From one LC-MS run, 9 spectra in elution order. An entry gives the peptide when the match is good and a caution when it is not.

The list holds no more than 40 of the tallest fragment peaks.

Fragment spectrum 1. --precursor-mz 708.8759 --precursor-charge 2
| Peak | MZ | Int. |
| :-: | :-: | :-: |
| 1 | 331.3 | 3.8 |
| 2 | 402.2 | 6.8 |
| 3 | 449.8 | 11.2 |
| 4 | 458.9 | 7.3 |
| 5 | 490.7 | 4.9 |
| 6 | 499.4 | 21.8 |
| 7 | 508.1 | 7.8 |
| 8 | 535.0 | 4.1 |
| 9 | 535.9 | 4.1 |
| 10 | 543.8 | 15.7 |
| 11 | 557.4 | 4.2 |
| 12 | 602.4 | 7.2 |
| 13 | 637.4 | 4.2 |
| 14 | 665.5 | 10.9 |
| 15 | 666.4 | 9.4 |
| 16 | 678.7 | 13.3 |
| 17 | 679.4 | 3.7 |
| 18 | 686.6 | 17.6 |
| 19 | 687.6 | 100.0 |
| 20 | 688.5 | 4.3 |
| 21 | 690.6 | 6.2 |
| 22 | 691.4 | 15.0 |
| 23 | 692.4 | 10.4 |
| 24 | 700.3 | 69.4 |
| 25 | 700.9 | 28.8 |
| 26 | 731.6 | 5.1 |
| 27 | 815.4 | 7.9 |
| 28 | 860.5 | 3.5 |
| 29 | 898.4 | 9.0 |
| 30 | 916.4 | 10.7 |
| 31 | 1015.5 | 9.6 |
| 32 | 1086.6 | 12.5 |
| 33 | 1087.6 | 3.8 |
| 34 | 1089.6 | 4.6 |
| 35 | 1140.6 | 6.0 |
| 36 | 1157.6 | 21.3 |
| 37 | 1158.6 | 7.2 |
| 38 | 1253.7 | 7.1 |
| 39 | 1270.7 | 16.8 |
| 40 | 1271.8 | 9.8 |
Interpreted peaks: 331.3 is y3, 402.2 is y4, 458.9 is b7²⁺, 499.4 is b8-H2O²⁺, 543.8 is b9²⁺, 557.4 is b4, 602.4 is y6, 700.3 is precursor-H2O²⁺, 731.6 is y7, 815.4 is b6, 860.5 is y8, 898.4 is b7-H2O, 916.4 is b7, 1015.5 is b8, 1086.6 is b9, 1087.6 is b9+i, 1140.6 is b10-NH3, 1157.6 is b10, 1158.6 is b10+i, 1253.7 is b11-NH3, 1270.7 is b11, 1271.8 is b11+i
Top candidate: [+43.0058]-TRQQEETVAALK (confidence 70%)

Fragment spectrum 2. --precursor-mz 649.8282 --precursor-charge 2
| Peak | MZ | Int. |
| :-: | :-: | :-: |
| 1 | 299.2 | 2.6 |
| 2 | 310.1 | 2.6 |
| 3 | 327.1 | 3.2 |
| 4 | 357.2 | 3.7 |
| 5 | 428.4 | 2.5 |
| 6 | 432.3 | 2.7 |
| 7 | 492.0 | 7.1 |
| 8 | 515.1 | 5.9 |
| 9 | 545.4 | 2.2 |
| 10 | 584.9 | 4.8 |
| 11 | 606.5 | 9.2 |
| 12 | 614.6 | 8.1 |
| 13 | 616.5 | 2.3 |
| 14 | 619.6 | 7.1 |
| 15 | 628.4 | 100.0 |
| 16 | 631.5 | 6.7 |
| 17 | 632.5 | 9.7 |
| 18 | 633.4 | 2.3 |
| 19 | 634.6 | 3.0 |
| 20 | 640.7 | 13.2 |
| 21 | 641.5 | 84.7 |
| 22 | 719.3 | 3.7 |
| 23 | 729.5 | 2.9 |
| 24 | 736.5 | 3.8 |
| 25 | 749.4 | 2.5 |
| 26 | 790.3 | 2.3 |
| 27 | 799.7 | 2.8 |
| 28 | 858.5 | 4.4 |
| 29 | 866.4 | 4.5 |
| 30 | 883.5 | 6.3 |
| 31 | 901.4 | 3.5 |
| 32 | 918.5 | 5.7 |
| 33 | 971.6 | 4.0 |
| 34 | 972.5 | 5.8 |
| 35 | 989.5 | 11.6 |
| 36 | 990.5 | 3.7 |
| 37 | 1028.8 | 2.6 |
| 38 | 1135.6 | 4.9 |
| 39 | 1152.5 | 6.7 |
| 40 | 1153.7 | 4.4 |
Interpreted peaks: 299.2 is b3-H2O, 310.1 is y2, 492.0 is y8²⁺, 545.4 is b5-H2O, 584.9 is y10²⁺, 640.7 is precursor-H2O²⁺, 736.5 is y6, 790.3 is b7, 866.4 is y7-NH3, 883.5 is y7, 901.4 is b8-NH3, 918.5 is b8, 971.6 is b9-H2O, 972.5 is b9-NH3, 989.5 is b9, 990.5 is b9+i, 1135.6 is b10-NH3, 1152.5 is b10, 1153.7 is b10+i
Top candidate: [+43.0058]-SGEVFRAQAYK (confidence 85%)
Calculated monoisotopic mass: 1297.6415 Da; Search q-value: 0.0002; Organism: Bacillus subtilis; Stretches of unproven order: G2-E3, R6-A7

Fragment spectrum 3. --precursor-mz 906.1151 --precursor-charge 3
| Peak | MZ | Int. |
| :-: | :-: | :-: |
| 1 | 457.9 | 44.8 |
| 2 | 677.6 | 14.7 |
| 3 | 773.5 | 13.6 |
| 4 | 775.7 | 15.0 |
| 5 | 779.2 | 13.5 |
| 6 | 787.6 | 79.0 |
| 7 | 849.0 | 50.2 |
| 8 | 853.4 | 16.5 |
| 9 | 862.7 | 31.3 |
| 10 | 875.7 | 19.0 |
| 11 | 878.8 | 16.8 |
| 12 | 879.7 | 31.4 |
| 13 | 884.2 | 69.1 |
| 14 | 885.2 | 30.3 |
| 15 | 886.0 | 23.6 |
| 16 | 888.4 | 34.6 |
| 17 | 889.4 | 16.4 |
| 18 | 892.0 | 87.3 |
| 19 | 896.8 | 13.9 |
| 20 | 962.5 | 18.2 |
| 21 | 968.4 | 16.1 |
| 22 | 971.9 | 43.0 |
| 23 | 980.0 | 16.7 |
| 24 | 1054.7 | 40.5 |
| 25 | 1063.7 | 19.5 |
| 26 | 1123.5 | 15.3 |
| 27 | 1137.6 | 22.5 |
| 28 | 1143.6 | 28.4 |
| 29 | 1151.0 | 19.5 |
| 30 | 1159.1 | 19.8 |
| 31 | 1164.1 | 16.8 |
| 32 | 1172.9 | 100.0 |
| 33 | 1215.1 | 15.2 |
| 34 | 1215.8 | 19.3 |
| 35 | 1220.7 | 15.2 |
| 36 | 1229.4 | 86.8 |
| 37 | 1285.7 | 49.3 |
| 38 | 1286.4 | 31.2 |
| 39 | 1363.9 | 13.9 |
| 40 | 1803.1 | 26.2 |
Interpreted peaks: 457.9 is b8²⁺, 677.6 is b11²⁺, 775.7 is y7, 787.6 is b13²⁺, 849.0 is y23³⁺, 862.7 is y8, 875.7 is b15-H2O²⁺, 884.2 is b15²⁺, 962.5 is b17-H2O²⁺, 971.9 is b17²⁺, 1054.7 is b19-H2O²⁺, 1063.7 is b19²⁺, 1143.6 is y11, 1172.9 is b21²⁺, 1229.4 is b22²⁺, 1285.7 is b23²⁺, 1363.9 is y13, 1803.1 is y16
Top candidate: [+43.0058]-EATARARDYFEGYPPSSPSFAILK (confidence 30%)

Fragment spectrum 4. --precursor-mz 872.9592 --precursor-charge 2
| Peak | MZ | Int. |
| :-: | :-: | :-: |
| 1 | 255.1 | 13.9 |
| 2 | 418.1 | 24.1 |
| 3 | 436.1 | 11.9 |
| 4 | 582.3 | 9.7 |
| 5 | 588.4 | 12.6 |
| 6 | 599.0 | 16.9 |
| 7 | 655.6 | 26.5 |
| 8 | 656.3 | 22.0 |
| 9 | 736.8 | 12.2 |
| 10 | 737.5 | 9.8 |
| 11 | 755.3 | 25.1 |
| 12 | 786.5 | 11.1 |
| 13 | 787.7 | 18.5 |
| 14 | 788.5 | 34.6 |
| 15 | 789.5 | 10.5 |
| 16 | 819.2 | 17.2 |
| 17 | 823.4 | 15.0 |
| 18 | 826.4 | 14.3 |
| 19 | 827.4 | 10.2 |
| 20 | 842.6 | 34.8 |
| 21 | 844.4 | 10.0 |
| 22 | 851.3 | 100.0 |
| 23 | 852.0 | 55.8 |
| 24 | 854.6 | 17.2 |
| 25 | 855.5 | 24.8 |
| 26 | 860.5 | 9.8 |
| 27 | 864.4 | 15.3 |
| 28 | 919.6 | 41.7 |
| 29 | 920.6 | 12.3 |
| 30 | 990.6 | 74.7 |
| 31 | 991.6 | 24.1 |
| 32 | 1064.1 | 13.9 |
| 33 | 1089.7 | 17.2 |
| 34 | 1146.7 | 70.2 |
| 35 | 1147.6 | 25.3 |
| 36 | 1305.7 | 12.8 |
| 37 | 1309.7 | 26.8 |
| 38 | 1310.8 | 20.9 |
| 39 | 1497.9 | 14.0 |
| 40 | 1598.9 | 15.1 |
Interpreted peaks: 255.1 is b3-H2O, 418.1 is b4-H2O, 436.1 is b4, 588.4 is y5, 655.6 is y12²⁺, 736.8 is y13²⁺, 755.3 is b7, 787.7 is y14²⁺, 788.5 is y7, 789.5 is y7+i, 826.4 is b8, 919.6 is y8, 920.6 is y8+i, 990.6 is y9, 991.6 is y9+i, 1089.7 is y10, 1146.7 is y11, 1147.6 is y11+i, 1309.7 is y12, 1310.8 is y12+i, 1497.9 is b14, 1598.9 is b15
Top candidate: [+43.0058]-GATYYGVAMSLARITK (confidence 75%)

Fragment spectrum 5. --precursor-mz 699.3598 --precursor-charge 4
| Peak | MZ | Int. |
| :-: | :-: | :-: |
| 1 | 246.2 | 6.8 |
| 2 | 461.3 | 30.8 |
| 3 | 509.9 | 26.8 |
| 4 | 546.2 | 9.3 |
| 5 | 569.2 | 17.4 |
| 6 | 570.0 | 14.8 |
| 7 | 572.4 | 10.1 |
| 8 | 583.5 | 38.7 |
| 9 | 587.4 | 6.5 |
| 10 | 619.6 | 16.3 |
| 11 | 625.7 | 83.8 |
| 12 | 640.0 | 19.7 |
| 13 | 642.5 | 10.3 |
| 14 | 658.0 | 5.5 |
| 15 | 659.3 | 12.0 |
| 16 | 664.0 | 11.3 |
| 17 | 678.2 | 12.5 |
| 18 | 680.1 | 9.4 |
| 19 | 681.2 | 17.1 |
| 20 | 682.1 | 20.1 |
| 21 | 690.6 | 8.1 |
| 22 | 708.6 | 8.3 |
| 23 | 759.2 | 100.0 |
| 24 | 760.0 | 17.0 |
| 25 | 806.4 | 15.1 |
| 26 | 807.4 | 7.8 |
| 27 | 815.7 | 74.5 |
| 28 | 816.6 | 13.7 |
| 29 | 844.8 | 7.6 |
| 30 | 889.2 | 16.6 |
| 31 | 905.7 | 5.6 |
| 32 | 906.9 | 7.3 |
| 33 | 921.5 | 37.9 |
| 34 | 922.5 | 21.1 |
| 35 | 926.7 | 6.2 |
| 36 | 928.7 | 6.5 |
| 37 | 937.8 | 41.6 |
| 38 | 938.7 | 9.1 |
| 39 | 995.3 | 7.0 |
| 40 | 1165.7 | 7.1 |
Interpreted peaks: 246.2 is y2, 461.3 is b7²⁺, 509.9 is b8²⁺, 546.2 is b4, 569.2 is y5-H2O, 583.5 is b9²⁺, 587.4 is y5, 625.7 is y17³⁺, 640.0 is b10²⁺, 659.3 is b5, 664.0 is y18³⁺, 680.1 is y12²⁺, 690.6 is b11²⁺, 708.6 is y13²⁺, 759.2 is y14²⁺, 806.4 is b6, 807.4 is b6+i, 815.7 is y15²⁺, 889.2 is y16²⁺, 921.5 is b7, 922.5 is b7+i, 928.7 is y17-H2O²⁺, 937.8 is y17²⁺, 995.3 is y18²⁺, 1165.7 is b9
Top candidate: [+43.0058]-DHHIIFDPFLTGNSLTDIKPEDVK (confidence 80%)

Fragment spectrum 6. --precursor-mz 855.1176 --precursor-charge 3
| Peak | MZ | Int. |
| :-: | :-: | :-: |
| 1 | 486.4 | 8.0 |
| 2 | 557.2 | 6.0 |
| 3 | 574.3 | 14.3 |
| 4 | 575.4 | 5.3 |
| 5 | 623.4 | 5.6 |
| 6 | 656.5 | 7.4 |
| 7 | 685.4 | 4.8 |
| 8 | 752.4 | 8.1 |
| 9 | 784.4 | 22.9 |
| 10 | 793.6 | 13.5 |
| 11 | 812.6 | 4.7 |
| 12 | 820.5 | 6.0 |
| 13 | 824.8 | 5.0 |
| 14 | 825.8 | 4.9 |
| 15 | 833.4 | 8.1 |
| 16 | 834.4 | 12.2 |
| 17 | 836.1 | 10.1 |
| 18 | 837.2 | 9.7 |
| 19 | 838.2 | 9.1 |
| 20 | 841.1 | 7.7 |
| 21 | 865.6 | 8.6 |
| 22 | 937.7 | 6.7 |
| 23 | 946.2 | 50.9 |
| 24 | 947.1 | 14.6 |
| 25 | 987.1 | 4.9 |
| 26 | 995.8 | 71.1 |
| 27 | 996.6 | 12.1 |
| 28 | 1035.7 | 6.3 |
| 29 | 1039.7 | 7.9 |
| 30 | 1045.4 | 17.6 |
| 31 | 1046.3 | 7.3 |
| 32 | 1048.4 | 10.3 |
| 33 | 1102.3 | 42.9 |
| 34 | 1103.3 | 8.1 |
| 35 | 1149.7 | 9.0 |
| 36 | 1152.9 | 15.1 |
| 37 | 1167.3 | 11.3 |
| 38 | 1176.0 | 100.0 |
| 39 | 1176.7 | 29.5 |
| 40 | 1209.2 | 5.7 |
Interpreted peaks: 486.4 is y4, 574.3 is b5, 623.4 is y5, 656.5 is b6-NH3, 752.4 is y6, 784.4 is b15-H2O²⁺ or y21³⁺, 793.6 is b15²⁺, 836.1 is y15²⁺, 841.1 is b16-H2O²⁺, 865.6 is y7, 946.2 is y17²⁺, 995.8 is y18²⁺, 1035.7 is y9, 1039.7 is b19²⁺, 1045.4 is y19²⁺, 1102.3 is y20²⁺, 1149.7 is y10, 1152.9 is b21²⁺, 1176.0 is y21²⁺, 1209.2 is b22²⁺
Top candidate: [+57.0215]-GVFNVVYGAHDVVNGILEHPEIK (confidence 60%)

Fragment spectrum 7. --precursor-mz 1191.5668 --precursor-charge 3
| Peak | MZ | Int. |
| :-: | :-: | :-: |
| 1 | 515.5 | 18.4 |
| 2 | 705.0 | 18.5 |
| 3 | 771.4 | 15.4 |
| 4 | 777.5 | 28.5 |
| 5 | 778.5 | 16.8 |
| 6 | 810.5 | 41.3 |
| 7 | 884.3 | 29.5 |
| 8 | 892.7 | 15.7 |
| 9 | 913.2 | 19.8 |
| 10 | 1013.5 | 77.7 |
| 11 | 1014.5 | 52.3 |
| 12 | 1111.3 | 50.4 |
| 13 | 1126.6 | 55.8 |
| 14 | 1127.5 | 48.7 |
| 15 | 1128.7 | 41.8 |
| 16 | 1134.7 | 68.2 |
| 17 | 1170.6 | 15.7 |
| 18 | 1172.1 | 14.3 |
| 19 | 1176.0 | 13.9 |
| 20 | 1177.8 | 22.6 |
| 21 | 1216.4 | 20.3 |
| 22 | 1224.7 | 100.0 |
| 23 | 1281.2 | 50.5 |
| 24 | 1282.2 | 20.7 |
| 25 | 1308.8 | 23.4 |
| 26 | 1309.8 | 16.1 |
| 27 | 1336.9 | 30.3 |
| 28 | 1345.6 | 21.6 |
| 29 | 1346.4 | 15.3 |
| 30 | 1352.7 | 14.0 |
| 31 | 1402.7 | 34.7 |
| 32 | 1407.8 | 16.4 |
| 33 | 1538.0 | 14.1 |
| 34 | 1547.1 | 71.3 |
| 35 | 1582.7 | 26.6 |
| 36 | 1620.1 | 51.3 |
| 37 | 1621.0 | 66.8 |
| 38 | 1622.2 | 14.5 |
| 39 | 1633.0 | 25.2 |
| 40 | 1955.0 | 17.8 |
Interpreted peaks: 515.5 is y4, 771.4 is b6, 777.5 is y6, 778.5 is y6+i, 810.5 is y14²⁺, 884.3 is y15²⁺ or b7, 892.7 is y7, 1013.5 is b8 or y18²⁺, 1111.3 is y20²⁺, 1126.6 is b9, 1127.5 is b9+i, 1134.7 is y30³⁺, 1176.0 is y21²⁺, 1308.8 is y11, 1309.8 is y11+i, 1345.6 is y24²⁺, 1352.7 is b11, 1407.8 is y12, 1620.1 is y14
Top candidate: [+43.0058]-EHTAC[+57.0215]EIELPEPVSNGFPDVDTSIDFDVLRK (confidence 35%)

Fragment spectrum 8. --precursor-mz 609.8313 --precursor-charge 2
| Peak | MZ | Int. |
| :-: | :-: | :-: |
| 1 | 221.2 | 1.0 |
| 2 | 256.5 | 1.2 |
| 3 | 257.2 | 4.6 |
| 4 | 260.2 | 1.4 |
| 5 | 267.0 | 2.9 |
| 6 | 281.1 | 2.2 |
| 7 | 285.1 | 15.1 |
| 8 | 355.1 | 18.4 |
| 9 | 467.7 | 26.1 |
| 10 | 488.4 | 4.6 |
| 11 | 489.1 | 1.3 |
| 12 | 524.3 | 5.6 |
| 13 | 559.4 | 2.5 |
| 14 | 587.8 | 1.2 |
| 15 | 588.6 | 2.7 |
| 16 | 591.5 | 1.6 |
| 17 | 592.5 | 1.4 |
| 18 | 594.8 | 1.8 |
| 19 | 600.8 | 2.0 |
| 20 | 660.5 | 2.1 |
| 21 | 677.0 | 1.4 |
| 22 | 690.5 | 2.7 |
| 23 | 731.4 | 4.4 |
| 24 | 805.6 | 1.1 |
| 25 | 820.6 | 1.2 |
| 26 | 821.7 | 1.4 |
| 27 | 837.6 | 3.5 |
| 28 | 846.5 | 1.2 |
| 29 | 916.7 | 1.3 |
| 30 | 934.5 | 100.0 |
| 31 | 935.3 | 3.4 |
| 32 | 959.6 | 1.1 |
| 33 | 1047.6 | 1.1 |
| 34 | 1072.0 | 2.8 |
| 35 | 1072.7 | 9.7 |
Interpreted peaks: 257.2 is a3, 260.2 is y2, 285.1 is b3, 467.7 is y8²⁺, 488.4 is y4, 524.3 is y9²⁺, 559.4 is y5, 660.5 is b6, 690.5 is y6, 731.4 is b7, 837.6 is y7, 934.5 is y8, 959.6 is b9, 1072.7 is b10
Top candidate: [+43.0058]-GALPFMADLIK (confidence 85%)
Calculated monoisotopic mass: 1217.6478 Da; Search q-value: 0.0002; Organism: Bacillus subtilis; Stretches of unproven order: G1-A2, D8-L9

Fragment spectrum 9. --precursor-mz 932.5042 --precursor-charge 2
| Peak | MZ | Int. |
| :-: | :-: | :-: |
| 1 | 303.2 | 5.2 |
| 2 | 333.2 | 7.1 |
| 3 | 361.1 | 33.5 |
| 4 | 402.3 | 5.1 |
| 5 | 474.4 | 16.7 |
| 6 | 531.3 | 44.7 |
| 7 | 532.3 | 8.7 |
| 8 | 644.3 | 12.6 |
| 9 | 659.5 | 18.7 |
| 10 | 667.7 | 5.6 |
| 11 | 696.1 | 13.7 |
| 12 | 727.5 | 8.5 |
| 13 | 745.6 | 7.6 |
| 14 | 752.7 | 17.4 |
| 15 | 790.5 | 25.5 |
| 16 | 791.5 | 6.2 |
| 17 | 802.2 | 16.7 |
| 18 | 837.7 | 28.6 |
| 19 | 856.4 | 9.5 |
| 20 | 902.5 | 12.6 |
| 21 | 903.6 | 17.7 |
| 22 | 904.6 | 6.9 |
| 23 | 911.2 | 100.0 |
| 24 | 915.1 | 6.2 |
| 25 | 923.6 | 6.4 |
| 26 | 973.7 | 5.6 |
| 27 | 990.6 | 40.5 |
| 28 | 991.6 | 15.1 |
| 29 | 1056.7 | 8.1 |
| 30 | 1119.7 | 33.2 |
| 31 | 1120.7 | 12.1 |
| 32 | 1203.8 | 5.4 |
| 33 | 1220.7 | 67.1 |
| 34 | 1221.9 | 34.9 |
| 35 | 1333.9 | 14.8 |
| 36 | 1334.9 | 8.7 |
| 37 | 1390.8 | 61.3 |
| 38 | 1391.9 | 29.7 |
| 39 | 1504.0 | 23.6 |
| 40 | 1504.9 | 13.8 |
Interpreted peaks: 303.2 is y2, 333.2 is a3, 361.1 is b3, 402.3 is y3, 474.4 is b4, 531.3 is y4 or b5, 644.3 is b6, 659.5 is y5, 667.7 is y11²⁺, 696.1 is y12²⁺, 727.5 is b7-H2O, 745.6 is b7, 752.7 is y13²⁺, 790.5 is y6, 791.5 is y6+i, 802.2 is y14²⁺, 837.7 is y15²⁺, 856.4 is b8-H2O, 903.6 is y7, 904.6 is y7+i, 923.6 is precursor-H2O²⁺, 973.7 is y8-NH3, 990.6 is y8, 991.6 is y8+i, 1056.7 is b10-H2O, 1119.7 is y9, 1120.7 is y9+i, 1203.8 is y10-NH3, 1220.7 is y10, 1221.9 is y10+i, 1333.9 is y11 or b12, 1390.8 is y12, 1391.9 is y12+i, 1504.0 is y13, 1504.9 is y13+i
Top candidate: [+43.0058]-FAVLGLTESLMQEVRK (confidence 85%)
Calculated monoisotopic mass: 1862.9924 Da; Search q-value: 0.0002; Organism: Bacillus subtilis; Stretches of unproven order: Q12-E13, R15-K16

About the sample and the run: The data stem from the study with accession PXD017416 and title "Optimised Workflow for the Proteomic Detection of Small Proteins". The analysed material came from Bacillus subtilis subsp. subtilis str. 168. Conditions of this sample: strain: 168 trp+; material: cells; extract: Lys-C digest; method: LTQ Orbitrap Elite, CID. Peptides were fragmented with CID. MS2 resolution: low (0.5 m/z tolerance).